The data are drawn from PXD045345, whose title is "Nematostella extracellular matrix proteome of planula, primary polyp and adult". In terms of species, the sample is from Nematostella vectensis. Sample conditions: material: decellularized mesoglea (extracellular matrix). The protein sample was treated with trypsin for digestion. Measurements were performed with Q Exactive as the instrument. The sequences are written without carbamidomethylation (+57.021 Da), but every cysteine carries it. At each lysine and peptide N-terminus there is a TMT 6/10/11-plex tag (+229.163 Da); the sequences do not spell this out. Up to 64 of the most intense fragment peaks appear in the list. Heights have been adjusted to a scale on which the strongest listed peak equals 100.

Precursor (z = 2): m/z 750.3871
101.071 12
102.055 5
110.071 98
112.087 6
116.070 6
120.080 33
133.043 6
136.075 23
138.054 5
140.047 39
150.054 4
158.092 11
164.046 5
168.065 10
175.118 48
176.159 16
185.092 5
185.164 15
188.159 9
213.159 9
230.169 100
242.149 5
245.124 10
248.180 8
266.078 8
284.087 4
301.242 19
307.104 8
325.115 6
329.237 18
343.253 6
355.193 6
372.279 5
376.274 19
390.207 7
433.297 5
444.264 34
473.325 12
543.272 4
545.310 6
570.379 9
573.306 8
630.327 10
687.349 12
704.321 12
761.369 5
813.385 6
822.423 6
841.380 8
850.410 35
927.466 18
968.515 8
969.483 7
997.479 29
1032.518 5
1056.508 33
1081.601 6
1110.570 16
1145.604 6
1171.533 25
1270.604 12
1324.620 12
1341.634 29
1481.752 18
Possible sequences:
#1 VDEGGYFLQSR	very strong
Modified residues: only the fixed ones; Formula: C64[13C]4H103N16[15N]O21; Precursor mass error: -1.5 ppm; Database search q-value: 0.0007; Protein: Doublecortin domain-containing protein (NEMVEDRAFT_v1g211238, A7SEY8); Residues the ladder does not order: Q9-S10
Fragment ions: 175.118 is y1; 390.207 is y3; 927.466 is y8; 1056.508 is y9; 1171.533 is y10; 329.237 is b1; 444.264 is b2; 573.306 is b3; 630.327 is b4; 687.349 is b5; 850.410 is b6; 997.479 is b7; 1110.570 is b8; 158.092 is y1-NH3; 245.124 is y2-NH3; 301.242 is a1; 545.310 is a3; 969.483 is a7; 242.149 is internal-LQ; 101.071 is immonium Q; 102.055 is immonium E; 112.087 is immonium R-NH3; 120.080 is immonium F; 136.075 is immonium Y; 230.169 is cleaved tag